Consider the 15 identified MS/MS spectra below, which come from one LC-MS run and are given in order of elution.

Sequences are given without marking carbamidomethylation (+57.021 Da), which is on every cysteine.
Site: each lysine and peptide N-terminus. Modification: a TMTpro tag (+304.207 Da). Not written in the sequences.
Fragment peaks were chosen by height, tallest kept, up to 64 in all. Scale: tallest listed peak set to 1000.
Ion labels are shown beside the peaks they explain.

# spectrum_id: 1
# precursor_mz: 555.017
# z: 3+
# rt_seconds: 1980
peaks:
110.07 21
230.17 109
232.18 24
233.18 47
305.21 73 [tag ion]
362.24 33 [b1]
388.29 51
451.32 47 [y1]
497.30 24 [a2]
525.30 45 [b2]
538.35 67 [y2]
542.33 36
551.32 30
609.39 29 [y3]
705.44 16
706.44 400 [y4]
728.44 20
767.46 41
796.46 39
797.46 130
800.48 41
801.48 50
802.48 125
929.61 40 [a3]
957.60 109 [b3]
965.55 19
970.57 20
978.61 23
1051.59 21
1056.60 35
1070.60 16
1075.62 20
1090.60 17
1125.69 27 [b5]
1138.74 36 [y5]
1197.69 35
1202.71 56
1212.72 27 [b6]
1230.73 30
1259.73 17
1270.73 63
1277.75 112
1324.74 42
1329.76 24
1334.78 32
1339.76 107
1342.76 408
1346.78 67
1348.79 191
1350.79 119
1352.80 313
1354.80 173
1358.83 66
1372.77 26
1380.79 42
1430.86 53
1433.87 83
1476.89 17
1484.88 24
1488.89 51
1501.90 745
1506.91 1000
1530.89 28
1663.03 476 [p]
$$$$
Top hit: GYKPASK [very likely]
Chemical formula: C58[13C]21H130N12[15N]6O19
Measured neutral mass: 1662.029 Da

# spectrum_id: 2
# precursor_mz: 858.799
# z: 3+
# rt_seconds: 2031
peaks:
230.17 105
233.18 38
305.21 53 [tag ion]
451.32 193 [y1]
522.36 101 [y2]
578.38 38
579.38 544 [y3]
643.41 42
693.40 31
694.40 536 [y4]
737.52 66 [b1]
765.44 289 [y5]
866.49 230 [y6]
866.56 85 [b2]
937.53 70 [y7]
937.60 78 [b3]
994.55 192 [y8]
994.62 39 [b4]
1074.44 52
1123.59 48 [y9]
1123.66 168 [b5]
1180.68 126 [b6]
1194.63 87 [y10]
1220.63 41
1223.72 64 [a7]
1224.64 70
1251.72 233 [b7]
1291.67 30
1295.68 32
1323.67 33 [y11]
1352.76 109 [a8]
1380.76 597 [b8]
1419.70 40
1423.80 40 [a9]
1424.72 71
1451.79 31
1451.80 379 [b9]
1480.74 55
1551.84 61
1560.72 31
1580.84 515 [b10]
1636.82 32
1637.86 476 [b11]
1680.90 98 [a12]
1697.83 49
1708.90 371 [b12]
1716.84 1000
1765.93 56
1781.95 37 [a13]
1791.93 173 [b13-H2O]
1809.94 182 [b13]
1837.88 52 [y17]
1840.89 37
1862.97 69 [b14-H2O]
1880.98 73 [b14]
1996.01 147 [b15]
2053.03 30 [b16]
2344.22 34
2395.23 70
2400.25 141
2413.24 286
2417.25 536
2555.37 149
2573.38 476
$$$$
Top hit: KEAGEGAEAEGATADGAK [near certain]
Chemical formula: C90[13C]21H183N23[15N]6O39
Organism: Rattus norvegicus
Measured neutral mass: 2573.375 Da

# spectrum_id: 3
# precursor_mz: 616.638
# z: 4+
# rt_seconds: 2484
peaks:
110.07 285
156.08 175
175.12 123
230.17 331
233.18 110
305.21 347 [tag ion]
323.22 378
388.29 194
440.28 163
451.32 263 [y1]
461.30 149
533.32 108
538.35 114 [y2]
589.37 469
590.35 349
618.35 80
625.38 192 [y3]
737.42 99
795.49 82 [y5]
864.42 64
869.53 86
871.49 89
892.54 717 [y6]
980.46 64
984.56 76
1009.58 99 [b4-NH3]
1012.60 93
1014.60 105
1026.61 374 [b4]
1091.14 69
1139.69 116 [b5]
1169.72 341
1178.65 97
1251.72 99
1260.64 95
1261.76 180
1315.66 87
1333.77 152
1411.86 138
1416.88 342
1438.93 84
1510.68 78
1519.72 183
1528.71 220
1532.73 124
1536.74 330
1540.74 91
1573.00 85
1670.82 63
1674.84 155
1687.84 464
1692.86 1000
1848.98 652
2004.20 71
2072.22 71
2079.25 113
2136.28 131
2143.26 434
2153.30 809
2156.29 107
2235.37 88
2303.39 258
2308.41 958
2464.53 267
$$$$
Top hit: KSSDIKPGLSSK [very likely]
Chemical formula: C85[13C]28H195N19[15N]8O31
Organism: Rattus norvegicus
Measured neutral mass: 2462.523 Da

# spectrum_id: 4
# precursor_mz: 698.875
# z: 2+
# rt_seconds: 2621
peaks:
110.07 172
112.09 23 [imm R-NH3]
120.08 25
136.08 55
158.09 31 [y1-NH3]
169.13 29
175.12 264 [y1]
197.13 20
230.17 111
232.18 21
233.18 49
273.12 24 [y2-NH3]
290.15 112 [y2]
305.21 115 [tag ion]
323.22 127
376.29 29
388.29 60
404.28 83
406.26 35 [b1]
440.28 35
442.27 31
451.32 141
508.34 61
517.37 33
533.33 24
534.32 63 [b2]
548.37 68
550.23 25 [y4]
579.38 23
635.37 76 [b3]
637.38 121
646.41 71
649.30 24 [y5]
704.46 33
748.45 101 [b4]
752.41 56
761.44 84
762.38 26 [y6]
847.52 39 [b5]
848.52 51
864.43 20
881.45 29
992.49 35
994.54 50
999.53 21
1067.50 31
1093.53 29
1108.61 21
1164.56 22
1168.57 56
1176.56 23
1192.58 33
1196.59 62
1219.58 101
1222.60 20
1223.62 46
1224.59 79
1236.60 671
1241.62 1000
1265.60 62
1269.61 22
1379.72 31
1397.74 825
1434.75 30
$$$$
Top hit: TQTLVMEDR [very likely]
Chemical formula: C52[13C]7H102N14[15N]2O20S
Organism: Rattus norvegicus
Measured neutral mass: 1395.735 Da

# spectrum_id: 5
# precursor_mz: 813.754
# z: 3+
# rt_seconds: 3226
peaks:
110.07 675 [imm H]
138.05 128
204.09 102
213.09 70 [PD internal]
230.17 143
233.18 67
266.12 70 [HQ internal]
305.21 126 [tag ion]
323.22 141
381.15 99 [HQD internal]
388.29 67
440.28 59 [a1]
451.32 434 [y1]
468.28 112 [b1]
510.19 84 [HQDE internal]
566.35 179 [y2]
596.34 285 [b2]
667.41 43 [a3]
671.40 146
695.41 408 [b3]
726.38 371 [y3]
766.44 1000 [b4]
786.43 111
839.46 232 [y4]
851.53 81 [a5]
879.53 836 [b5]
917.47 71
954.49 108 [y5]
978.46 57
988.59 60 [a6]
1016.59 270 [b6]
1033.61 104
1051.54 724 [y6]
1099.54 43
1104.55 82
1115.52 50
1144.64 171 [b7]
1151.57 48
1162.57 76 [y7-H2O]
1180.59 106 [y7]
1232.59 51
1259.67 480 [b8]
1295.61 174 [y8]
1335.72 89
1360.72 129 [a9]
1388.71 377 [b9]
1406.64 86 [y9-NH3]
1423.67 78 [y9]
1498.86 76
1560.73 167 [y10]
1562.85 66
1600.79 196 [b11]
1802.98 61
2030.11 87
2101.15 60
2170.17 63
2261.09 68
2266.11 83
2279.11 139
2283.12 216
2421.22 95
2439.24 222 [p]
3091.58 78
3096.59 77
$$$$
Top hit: YQVAIHQDEPDICDK [near certain]
Chemical formula: C94[13C]14H169N23[15N]4O34S
Organism: Rattus norvegicus
Measured neutral mass: 2438.240 Da

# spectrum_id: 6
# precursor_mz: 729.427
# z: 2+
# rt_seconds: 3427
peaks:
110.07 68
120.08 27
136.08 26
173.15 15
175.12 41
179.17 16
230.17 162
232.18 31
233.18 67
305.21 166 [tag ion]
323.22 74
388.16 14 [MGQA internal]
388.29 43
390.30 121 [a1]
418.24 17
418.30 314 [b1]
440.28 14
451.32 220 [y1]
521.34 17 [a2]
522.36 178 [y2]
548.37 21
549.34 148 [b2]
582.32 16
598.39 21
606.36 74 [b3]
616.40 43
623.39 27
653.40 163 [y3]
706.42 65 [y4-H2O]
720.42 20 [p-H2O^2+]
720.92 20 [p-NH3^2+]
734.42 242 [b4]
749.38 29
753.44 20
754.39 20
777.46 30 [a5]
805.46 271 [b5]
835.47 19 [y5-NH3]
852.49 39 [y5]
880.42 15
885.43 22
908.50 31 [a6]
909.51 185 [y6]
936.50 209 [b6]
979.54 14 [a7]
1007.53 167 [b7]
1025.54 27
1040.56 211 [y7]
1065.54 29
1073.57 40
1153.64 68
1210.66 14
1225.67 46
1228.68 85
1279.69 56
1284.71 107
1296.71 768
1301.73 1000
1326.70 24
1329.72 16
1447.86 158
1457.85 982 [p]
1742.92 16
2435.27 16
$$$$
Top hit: LMGQAMAK [near certain]
Chemical formula: C51[13C]14H114N12[15N]4O16S2
Measured neutral mass: 1456.839 Da

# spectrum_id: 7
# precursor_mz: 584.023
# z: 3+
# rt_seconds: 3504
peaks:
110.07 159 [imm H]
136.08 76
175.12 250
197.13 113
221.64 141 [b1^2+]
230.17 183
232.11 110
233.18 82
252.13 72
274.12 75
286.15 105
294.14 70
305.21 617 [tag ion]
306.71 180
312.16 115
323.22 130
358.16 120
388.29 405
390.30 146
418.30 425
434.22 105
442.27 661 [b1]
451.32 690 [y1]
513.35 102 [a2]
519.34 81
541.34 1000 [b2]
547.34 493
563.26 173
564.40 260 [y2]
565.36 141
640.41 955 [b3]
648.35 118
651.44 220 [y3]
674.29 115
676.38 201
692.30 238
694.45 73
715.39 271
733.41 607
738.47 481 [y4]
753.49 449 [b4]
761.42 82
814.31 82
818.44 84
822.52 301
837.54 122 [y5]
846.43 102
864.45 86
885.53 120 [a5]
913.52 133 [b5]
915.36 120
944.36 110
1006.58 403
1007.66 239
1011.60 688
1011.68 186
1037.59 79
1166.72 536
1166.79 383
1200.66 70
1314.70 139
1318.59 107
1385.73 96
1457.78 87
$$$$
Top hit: HVVLCVSSLK [near certain]
Chemical formula: C66[13C]14H138N16[15N]4O20S
Measured neutral mass: 1749.047 Da

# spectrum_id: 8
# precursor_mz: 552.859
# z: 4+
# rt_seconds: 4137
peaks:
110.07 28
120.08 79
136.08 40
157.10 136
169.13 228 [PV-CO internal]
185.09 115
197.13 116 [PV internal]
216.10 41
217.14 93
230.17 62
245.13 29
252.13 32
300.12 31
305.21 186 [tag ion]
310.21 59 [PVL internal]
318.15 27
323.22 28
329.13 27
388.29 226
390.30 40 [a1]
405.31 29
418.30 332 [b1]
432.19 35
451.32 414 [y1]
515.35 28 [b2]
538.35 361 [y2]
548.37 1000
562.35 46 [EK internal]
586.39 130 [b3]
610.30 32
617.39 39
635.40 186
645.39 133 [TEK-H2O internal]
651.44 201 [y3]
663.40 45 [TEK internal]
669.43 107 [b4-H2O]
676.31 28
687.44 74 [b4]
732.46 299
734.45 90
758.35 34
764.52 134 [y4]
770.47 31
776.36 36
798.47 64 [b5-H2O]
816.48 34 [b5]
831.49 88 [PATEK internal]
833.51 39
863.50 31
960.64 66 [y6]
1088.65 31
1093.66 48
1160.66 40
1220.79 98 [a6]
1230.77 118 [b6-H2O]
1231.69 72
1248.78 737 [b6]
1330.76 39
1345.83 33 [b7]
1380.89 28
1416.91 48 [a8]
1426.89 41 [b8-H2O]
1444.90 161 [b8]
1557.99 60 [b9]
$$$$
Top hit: LPATEKPVLLSK [near certain]
Chemical formula: C84[13C]21H181N17[15N]6O26
Organism: Rattus norvegicus
Measured neutral mass: 2207.407 Da

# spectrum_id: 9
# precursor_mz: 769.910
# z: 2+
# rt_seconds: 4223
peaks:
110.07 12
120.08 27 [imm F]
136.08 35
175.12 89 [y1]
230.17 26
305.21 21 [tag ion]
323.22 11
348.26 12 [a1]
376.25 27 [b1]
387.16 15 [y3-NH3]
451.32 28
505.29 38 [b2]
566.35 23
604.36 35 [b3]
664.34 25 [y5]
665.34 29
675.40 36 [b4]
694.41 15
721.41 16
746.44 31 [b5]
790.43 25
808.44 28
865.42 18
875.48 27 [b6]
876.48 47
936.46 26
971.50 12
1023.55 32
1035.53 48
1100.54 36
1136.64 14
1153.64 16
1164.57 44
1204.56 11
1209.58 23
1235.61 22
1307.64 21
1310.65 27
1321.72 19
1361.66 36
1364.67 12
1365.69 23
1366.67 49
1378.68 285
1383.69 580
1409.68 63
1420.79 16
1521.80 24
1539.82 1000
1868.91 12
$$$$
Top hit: AEVAAEFLNDR [very likely]
Chemical formula: C61[13C]7H108N16[15N]2O22
Organism: Rattus norvegicus
Measured neutral mass: 1537.805 Da

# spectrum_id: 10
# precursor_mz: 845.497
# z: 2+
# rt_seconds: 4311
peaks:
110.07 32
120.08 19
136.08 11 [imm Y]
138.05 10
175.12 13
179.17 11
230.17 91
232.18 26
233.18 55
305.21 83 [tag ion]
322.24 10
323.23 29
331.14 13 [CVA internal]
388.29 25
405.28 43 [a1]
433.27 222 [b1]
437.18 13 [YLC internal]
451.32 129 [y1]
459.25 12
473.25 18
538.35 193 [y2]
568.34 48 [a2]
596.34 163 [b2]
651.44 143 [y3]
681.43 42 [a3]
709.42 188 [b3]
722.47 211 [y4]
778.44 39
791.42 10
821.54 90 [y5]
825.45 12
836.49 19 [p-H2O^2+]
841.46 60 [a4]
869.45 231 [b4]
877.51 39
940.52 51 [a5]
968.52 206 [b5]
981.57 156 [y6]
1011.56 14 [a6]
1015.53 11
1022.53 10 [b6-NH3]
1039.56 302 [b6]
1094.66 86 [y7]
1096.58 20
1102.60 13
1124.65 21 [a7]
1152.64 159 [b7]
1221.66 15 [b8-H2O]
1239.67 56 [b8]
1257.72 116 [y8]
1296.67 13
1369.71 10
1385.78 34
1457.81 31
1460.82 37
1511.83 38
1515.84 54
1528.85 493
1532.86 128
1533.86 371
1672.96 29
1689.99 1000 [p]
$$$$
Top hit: QYLCVALSK [near certain]
Chemical formula: C64[13C]14H130N14[15N]4O20S
Measured neutral mass: 1688.979 Da

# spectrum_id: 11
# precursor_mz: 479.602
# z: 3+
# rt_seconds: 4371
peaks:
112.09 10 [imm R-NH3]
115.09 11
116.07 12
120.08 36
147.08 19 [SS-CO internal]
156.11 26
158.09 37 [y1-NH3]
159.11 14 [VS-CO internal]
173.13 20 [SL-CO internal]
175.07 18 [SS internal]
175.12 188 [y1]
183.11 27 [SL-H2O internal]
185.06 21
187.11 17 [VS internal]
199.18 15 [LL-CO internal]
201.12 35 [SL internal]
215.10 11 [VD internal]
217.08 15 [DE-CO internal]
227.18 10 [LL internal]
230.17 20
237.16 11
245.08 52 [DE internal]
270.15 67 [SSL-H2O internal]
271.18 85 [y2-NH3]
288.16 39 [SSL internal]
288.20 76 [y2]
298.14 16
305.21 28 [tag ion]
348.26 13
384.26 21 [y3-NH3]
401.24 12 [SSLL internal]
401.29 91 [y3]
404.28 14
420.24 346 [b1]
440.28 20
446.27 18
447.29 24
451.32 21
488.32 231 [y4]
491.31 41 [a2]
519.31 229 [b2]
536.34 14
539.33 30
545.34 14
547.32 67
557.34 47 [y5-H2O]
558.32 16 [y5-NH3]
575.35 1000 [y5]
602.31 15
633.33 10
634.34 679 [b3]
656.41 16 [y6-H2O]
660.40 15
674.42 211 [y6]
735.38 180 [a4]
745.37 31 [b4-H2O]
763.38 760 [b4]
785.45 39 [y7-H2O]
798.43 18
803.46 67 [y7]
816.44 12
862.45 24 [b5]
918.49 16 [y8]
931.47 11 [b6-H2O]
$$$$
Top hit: DVDEVSSLLR [near certain]
Chemical formula: C55[13C]7H106N14[15N]2O22
Organism: Rattus norvegicus
Measured neutral mass: 1435.784 Da

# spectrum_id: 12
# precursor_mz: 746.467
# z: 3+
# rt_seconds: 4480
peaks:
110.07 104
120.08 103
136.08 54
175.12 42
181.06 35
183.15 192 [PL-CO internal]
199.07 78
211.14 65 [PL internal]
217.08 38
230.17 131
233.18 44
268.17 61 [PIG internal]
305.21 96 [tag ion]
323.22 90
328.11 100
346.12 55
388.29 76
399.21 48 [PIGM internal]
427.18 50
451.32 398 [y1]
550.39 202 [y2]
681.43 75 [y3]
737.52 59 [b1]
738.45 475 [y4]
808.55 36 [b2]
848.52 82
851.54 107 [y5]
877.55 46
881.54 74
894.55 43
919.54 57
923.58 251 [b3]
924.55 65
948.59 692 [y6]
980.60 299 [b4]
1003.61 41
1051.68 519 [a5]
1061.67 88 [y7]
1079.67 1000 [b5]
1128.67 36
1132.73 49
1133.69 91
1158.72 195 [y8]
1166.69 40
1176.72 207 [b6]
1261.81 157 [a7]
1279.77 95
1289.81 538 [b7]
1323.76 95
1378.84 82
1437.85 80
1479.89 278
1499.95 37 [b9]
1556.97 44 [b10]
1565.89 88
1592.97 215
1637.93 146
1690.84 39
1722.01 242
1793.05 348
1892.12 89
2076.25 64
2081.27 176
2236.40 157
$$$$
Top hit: KADGVPLPIGMVK [near certain]
Chemical formula: C84[13C]21H180N18[15N]6O25S
Organism: Rattus norvegicus
Measured neutral mass: 2236.379 Da

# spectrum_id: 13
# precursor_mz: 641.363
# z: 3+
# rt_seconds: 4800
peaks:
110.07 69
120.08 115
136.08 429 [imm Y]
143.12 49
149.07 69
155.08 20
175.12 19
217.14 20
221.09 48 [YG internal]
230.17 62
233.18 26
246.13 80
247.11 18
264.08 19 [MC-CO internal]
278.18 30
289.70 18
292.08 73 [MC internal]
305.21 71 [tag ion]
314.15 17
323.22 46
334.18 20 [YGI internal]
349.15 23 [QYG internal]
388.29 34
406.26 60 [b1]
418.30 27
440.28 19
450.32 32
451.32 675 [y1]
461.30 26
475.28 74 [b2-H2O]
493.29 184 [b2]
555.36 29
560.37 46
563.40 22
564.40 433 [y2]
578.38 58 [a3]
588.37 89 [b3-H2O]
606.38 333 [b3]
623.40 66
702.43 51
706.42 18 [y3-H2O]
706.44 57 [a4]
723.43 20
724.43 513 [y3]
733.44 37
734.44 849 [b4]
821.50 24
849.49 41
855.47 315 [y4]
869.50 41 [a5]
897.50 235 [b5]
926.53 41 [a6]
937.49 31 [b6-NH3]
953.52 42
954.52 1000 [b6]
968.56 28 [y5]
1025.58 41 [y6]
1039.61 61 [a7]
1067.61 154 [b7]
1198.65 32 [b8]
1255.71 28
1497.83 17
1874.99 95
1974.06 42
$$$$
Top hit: TSLQYGIMCLK [near certain]
Chemical formula: C73[13C]14H146N16[15N]4O23S2
Measured neutral mass: 1921.067 Da

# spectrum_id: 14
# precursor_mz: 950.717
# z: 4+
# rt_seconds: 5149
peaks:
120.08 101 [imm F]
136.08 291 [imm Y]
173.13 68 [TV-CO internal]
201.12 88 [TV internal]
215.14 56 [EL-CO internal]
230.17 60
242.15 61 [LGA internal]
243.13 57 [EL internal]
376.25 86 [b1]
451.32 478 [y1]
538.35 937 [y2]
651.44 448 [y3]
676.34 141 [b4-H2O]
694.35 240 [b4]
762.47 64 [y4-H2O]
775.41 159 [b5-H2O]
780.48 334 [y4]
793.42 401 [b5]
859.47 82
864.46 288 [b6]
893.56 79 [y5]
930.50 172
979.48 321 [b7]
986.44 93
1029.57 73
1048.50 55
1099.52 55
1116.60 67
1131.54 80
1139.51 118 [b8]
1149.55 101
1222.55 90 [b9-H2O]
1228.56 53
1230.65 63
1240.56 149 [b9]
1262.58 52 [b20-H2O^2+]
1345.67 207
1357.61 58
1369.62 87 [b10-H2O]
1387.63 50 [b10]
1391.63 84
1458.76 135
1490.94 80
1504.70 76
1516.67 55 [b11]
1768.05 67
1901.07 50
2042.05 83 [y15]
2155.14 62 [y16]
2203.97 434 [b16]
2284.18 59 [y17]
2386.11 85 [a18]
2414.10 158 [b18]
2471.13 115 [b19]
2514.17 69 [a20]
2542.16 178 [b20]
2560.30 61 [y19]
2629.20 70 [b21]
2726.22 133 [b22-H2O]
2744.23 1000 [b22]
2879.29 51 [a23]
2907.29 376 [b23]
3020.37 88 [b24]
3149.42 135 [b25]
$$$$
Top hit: ACGTVADCTFEELCERPLGASDYLELSK [near certain]
Chemical formula: C150[13C]14H261N37[15N]4O55S3
Measured neutral mass: 3798.839 Da

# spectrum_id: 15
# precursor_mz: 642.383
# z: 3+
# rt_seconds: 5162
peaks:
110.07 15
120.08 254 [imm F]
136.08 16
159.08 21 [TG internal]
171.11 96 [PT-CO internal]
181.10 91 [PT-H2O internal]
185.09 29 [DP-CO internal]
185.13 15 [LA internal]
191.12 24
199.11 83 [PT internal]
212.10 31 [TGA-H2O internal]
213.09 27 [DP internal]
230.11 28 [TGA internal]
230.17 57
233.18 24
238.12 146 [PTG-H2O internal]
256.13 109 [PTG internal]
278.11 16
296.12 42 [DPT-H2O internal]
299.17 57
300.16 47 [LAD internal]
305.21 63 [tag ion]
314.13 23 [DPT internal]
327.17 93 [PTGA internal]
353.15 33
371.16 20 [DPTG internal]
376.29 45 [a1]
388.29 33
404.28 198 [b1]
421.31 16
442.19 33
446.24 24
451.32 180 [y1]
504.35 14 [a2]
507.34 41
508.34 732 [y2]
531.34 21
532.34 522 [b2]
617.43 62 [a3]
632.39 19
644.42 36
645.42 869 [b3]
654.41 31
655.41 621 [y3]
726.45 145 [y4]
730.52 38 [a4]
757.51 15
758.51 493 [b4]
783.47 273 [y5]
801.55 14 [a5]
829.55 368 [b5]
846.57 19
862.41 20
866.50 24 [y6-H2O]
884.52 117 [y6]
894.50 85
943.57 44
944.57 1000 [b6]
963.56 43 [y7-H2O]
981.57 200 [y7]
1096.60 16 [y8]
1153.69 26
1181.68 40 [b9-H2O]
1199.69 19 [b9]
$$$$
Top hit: VQLLADPTGAFGK [near certain]
Chemical formula: C76[13C]14H147N17[15N]4O24
Organism: Rattus norvegicus
Measured neutral mass: 1924.127 Da

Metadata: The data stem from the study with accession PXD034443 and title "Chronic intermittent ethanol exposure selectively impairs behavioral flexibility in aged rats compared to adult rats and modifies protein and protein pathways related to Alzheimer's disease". The specimen is from Rattus norvegicus. Digestion protease: trypsin. The mass spectrometer used for acquisition was Q Exactive HF.